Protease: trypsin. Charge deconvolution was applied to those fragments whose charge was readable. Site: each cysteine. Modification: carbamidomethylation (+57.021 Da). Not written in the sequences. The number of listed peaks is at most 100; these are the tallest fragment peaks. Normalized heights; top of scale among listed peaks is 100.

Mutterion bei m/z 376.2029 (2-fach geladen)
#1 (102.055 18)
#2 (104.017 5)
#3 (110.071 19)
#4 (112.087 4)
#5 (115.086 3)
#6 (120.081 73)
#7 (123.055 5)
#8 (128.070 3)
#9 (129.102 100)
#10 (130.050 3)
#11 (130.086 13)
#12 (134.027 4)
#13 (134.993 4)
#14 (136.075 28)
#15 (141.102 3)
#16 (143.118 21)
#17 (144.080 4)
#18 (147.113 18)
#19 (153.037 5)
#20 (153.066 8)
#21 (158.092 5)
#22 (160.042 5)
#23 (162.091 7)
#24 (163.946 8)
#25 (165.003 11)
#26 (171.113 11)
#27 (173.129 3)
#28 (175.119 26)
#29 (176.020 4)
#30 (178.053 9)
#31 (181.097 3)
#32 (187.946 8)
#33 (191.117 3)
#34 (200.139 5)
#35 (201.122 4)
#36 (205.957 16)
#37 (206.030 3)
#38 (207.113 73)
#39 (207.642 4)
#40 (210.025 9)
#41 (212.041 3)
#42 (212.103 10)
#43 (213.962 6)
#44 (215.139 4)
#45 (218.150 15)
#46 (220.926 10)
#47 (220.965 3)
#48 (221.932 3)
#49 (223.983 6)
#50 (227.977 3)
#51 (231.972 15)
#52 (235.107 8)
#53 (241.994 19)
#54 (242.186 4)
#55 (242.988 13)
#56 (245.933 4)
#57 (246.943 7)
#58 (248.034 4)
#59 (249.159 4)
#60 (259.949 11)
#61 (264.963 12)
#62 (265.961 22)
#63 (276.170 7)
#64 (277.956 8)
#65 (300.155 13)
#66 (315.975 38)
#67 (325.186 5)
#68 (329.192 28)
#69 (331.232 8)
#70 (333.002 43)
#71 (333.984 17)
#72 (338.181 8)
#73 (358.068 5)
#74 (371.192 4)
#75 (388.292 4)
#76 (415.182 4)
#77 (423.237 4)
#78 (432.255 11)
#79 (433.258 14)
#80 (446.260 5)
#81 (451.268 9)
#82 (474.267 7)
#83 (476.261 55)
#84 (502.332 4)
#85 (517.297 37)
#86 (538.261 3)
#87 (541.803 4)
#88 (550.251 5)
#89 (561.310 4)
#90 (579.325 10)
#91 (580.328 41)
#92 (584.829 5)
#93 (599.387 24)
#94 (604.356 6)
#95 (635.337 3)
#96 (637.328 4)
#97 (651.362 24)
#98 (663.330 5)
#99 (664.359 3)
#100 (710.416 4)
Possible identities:
1) SFADIAK: high, 99%
Modified residues: none
Precursor mass error: +0.1 ppm
Intensity explained: 31%
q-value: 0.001
Residues the ladder does not order: none
Peak labels:
* 129.102 = y1-H2O
* 207.113 = a2
* 120.081 = immonium F
* 517.297 = y5
* 147.113 = y1
* 218.150 = y2
* 130.086 = y1-NH3
* 300.155 = int ADI
* 235.107 = b2
* 331.232 = y3
* 446.260 = y4
* 200.139 = y2-H2O
* 371.192 = int ADIA
* 201.122 = y2-NH3
* 664.359 = y6